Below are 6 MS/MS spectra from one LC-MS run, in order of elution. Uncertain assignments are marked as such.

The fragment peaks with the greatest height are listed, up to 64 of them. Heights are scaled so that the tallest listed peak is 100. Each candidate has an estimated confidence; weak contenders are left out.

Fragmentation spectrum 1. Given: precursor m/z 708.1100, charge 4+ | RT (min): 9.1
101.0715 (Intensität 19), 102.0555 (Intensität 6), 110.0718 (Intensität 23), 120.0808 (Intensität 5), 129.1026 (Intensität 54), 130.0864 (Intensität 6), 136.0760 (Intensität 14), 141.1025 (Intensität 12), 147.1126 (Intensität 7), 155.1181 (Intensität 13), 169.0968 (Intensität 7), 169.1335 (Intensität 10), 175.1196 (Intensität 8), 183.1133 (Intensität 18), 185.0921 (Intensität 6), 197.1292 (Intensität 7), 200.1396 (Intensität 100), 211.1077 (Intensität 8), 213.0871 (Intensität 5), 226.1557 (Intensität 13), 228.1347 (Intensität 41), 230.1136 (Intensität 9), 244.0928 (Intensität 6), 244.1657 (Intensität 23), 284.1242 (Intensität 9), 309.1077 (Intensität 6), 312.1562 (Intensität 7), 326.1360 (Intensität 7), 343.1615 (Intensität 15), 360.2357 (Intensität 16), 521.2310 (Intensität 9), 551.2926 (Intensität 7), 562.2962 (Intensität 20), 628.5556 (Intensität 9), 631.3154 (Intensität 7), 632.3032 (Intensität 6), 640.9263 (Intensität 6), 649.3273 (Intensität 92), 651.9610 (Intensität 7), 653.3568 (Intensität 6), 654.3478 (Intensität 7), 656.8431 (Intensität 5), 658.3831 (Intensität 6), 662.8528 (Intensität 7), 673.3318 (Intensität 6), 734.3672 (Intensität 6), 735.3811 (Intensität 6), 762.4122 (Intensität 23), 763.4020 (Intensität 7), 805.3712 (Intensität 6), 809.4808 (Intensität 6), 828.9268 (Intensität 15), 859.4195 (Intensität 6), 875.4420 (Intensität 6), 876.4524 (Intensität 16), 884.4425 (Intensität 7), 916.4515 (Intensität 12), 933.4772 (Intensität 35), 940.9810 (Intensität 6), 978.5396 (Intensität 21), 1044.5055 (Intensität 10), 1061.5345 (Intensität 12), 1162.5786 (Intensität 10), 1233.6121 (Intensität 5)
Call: NIDPVKNKEINSDQATQGNISSDRGK selected as M+1 - 90%
Modifications: none | Molecular formula: C115H194N38O45
Explained peaks: 200.1396 = a2, 649.3273 = y6, 129.1026 = y1-H2O, 228.1347 = b2, 933.4772 = y9, 762.4122 = y7, 562.2962 = y5, 101.0715 = Imm-Q, 876.4524 = y8, 360.2357 = y3, 343.1615 = b3, 916.4515 = y9-NH3, 1061.5345 = y10, 1044.5055 = y10-NH3, 1162.5786 = y11, 169.1335 = int. PV-CO, 230.1136 = int. TQ, 211.1077 = b2-NH3, 197.1292 = int. PV, 326.1360 = b3-NH3, 884.4425 = b16^2, 312.1562 = int. DPV, 147.1126 = y1, 631.3154 = y6-H2O, 763.4020 = b7-H2O, 130.0864 = y1-NH3, 185.0921 = int. DP-CO, 734.3672 = b13^2, 859.4195 = y8-NH3, 102.0555 = Imm-E, 244.0928 = int. DQ, 632.3032 = y6-NH3, 875.4420 = b16-H2O^2, 1233.6121 = y12, 213.0871 = int. DP

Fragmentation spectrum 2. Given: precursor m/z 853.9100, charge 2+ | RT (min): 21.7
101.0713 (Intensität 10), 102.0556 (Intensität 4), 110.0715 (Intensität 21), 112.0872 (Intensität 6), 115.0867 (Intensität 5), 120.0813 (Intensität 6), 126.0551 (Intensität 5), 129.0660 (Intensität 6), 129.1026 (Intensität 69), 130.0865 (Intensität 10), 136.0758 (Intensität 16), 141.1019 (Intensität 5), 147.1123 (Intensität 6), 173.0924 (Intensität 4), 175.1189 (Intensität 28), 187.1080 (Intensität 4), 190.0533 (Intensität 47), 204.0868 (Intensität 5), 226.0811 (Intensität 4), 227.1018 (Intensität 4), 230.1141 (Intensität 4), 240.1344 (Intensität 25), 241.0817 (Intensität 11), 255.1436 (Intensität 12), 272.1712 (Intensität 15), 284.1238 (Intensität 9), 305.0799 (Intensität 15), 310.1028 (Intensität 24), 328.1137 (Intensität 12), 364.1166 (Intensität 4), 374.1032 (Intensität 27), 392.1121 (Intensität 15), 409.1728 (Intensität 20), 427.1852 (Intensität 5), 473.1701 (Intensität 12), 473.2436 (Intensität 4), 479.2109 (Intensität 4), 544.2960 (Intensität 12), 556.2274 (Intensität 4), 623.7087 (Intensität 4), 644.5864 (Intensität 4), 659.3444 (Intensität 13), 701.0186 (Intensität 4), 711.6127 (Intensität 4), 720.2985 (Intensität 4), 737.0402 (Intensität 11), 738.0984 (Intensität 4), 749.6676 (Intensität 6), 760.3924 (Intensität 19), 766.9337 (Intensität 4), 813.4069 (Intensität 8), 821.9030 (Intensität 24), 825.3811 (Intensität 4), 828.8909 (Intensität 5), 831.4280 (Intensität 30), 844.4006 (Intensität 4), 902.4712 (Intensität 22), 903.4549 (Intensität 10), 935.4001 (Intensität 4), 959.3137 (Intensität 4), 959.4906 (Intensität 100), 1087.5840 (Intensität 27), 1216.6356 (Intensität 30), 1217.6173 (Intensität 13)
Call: (ac)-M(ox)DSVEKGAATSVSNPR - 90%
Modifications: acetylation on the N-terminus and oxidation on M1 | Molecular formula: C68H115N21O28S | Precursor error: +6.6 ppm
Explained peaks: 959.4906 = y10, 190.0533 = b1, 1216.6356 = y12, 831.4280 = y8, 175.1189 = y1, 374.1032 = b3-H2O, 1087.5840 = y11, 821.9030 = parent-CH4SO^2, 902.4712 = y9, 760.3924 = y7, 392.1121 = b3, 272.1712 = y2, 305.0799 = b2, 659.3444 = y6, 473.1701 = b4-H2O, 255.1436 = y2-NH3, 328.1137 = b3-CH4SO, 544.2960 = y11^2, 241.0817 = b2-CH4SO, 101.0713 = int. GA-CO, 129.0660 = int. GA, 112.0872 = Imm-R-NH3, 427.1852 = b4-CH4SO, 187.1080 = int. SV, 173.0924 = int. AT, 364.1166 = a3, 556.2274 = b5-CH4SO, 102.0556 = Imm-E, 473.2436 = y4

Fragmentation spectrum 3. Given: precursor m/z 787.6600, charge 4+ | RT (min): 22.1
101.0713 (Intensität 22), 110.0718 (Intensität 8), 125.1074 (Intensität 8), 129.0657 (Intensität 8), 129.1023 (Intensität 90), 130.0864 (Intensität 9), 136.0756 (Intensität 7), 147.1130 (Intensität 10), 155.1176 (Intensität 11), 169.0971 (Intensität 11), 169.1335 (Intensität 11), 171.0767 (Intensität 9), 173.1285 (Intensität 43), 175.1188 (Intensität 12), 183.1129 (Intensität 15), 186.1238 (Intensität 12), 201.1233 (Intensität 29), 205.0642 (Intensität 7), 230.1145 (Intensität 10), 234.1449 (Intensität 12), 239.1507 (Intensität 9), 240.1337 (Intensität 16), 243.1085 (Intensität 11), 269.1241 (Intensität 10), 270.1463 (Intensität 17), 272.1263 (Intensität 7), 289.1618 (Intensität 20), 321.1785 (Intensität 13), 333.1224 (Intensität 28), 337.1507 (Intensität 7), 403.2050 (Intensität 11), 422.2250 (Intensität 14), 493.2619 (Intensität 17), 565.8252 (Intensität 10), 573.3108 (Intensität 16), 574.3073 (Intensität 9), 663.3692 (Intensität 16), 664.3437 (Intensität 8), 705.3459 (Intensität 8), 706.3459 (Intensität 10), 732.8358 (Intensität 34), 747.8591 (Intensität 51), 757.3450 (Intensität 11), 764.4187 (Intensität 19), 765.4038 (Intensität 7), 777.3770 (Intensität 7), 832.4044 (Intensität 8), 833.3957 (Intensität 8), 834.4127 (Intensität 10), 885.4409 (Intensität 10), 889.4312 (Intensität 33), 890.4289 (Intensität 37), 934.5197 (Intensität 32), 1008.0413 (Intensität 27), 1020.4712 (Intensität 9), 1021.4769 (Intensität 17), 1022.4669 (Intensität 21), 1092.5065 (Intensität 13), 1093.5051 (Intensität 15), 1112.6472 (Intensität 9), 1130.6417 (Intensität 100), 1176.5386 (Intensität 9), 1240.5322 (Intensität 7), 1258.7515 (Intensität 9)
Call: LSSTTQN(deam)NTGKPATSSANQKPVGLTGLATSSK - 30%; LSSTTQNN(deam)TGKPATSSANQKPVGLTGLATSSK - 30%; LSSTTQ(deam)NNTGKPATSSANQKPVGLTGLATSSK - 20%
These differ only in where the modification sits.
Explained peaks for the first candidate: 1130.6417 = y12, 129.1023 = y1-H2O, 173.1285 = a2, 934.5197 = y10, 201.1233 = b2, 1008.0413 = y21^2, 101.0713 = Imm-Q, 764.4187 = y8, 270.1463 = b3-H2O, 493.2619 = y5, 663.3692 = y7, 183.1129 = b2-H2O, 422.2250 = y4, 321.1785 = y3, 234.1449 = y2, 565.8252 = y12^2, 147.1130 = y1, 130.0864 = y1-NH3

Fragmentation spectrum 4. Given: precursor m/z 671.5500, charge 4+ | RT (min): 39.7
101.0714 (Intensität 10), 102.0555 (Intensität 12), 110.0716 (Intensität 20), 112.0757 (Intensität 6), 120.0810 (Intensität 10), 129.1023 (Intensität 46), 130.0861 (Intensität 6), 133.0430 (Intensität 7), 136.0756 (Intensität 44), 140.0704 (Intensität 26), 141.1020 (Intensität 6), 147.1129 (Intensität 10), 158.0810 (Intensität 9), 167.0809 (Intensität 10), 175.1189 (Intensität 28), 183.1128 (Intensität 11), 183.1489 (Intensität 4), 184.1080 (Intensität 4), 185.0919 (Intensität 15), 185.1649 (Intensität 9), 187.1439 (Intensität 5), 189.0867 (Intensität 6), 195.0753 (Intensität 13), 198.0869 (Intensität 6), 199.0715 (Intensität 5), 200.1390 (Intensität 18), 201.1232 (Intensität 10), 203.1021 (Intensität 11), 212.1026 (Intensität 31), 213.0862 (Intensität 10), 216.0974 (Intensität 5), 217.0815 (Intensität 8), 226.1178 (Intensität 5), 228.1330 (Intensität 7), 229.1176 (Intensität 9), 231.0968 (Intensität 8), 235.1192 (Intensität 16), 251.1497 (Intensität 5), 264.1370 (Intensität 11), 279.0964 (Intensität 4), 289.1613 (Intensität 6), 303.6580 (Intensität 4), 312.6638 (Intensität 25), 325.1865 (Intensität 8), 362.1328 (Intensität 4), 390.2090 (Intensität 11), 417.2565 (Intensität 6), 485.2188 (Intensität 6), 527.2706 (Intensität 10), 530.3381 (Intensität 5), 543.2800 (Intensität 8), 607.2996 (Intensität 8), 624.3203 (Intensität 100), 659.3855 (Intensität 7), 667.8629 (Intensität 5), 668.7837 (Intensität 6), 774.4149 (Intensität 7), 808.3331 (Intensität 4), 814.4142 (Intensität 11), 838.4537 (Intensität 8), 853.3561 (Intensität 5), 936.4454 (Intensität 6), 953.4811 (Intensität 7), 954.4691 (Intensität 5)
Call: ETPNIC(cam)PHSGENTEYDTIPHTNR selected as M+1 - 40%; ETPN(deam)IC(cam)PHSGENTEYDTIPHTNR - 25%; ETPNIC(cam)PHSGEN(deam)TEYDTIPHTNR - 25%
Explained peaks for the first candidate: 624.3203 = y5, 136.0756 = Imm-Y, 212.1026 = int. PN, 175.1189 = y1, 312.6638 = y5^2, 110.0716 = Imm-H, 200.1390 = int. NI-CO, 235.1192 = int. PH, 102.0555 = a1, 390.2090 = y3, 203.1021 = a2, 264.1370 = y4^2, 527.2706 = y4, 213.0862 = b2-H2O, 838.4537 = y7, 231.0968 = b2, 217.0815 = int. DT, 325.1865 = int. PNI, 607.2996 = y5-NH3, 953.4811 = y8, 228.1330 = int. NI, 133.0430 = Imm-C(cam), 668.7837 = b12^2, 936.4454 = y8-NH3, 198.0869 = int. NT-H2O, 189.0867 = int. DT-CO, 289.1613 = y2, 485.2188 = int. PNIC(cam), 199.0715 = int. DT-H2O, 216.0974 = int. NT, 184.1080 = int. PN-CO, 303.6580 = y5-H2O^2, 279.0964 = int. YD

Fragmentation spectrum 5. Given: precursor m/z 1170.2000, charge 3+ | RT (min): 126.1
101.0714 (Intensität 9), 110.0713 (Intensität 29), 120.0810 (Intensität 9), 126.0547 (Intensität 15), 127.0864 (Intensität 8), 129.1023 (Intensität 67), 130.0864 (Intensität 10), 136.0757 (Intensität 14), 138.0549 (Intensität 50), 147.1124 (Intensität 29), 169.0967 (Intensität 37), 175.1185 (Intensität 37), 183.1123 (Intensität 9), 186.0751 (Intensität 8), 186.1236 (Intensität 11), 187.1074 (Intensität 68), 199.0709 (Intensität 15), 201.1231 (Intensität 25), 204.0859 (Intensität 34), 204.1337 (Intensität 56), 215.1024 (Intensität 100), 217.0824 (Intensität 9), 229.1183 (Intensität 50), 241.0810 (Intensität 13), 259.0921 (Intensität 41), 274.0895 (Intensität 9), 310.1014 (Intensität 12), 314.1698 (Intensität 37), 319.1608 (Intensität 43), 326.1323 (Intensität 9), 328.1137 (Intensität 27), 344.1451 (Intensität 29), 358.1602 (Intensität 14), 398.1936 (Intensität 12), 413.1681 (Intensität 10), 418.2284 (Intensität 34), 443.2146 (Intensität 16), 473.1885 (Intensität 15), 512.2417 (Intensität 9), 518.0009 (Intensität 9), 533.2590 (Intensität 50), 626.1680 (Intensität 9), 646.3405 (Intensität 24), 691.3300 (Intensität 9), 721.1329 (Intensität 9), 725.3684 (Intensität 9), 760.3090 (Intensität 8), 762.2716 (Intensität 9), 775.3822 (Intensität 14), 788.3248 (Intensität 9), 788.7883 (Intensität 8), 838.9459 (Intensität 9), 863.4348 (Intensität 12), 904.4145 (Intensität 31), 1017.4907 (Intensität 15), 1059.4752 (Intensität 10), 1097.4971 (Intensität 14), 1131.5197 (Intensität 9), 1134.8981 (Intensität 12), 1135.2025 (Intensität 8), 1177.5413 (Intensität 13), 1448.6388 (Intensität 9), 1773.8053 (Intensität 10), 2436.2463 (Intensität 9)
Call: VDVEESEASSSVSISHSASATGN(deam)VC(cam)IEEIDVDGK - 75%; VDVEESEASSSVSISHSASATGNVC(cam)IEEIDVDGK selected as M+1 - 10%
Deamidation and a 13C precursor both add about 1 Da.
Explained peaks for the first candidate: 215.1024 = b2, 187.1074 = a2, 129.1023 = y1-H2O, 204.1337 = y2, 229.1183 = int. VE, 533.2590 = y5, 319.1608 = y3, 259.0921 = int. EE, 314.1698 = b3, 418.2284 = y4, 904.4145 = y8, 344.1451 = int. DVE, 147.1124 = y1, 110.0713 = Imm-H, 201.1231 = int. SI, 646.3405 = y6, 443.2146 = b4, 199.0709 = int. ES-H2O, 473.1885 = int. DVEE, 358.1602 = int. VEE, 775.3822 = y7, 1177.5413 = y10, 241.0810 = int. EE-H2O, 186.1236 = y2-H2O, 130.0864 = y1-NH3, 1059.4752 = b22^2, 183.1123 = int. SI-H2O, 326.1323 = int. DVE-H2O, 788.3248 = b7, 1448.6388 = y13, 217.0824 = int. ES

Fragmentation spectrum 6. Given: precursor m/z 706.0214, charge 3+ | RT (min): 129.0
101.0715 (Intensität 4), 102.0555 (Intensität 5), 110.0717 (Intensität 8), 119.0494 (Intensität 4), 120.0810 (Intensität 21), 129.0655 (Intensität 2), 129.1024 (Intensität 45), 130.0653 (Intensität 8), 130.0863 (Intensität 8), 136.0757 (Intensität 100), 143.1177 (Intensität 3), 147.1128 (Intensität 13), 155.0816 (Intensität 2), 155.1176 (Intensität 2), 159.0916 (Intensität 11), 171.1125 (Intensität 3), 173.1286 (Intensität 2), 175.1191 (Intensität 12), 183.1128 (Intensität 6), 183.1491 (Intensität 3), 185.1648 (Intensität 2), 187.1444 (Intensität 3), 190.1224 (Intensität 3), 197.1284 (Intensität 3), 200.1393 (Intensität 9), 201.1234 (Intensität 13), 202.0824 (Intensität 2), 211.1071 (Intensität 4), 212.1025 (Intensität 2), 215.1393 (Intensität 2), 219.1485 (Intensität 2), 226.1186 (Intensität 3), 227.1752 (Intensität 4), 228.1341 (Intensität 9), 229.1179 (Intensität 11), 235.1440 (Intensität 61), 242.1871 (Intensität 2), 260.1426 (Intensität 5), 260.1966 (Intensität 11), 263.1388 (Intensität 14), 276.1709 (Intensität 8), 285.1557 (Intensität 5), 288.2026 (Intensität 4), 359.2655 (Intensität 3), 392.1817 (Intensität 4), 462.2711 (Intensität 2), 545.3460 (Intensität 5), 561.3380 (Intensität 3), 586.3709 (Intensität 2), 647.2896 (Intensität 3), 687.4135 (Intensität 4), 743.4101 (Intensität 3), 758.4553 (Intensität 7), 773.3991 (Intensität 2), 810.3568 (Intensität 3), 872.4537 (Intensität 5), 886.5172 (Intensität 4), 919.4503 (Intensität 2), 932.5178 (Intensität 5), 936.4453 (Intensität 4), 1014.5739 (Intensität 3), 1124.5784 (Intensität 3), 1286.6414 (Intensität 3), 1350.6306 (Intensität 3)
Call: YVEVFKSNNVEM(ox)DWVLK - 99%
Modifications: oxidation on M12 | Molecular formula: C97H146N22O29S | Precursor error: +3.6 ppm
Explained peaks: 136.0757 = Imm-Y, 235.1440 = a2, 129.1024 = y1-H2O, 120.0810 = Imm-F, 263.1388 = b2, 147.1128 = y1, 201.1234 = int. VE-CO, 159.0916 = Imm-W, 229.1179 = int. VE, 260.1966 = y2, 276.1709 = int. FK, 130.0863 = y1-NH3, 102.0555 = Imm-E, 545.3460 = y4, 872.4537 = y7-CH4SO, 392.1817 = b3, 936.4453 = y7, 211.1071 = int. VE-H2O, 359.2655 = y3, 1286.6414 = y11-CH4SO, 1350.6306 = y11, 743.4101 = y6-CH4SO, 242.1871 = y2-H2O, 462.2711 = int. VFKS, 202.0824 = int. SN

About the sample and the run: Biological source: Homo sapiens. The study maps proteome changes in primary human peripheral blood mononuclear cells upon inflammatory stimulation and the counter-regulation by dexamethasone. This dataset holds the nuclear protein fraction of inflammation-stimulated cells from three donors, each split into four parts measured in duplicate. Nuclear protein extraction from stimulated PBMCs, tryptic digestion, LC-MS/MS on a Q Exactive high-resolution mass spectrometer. The sample: material: peripheral blood mononuclear cells; treatment: inflammatory stimulation; extract: nuclear proteins; method: Q Exactive LC-MS/MS. Proteins were cut into peptides with trypsin. Fragmentation type: HCD.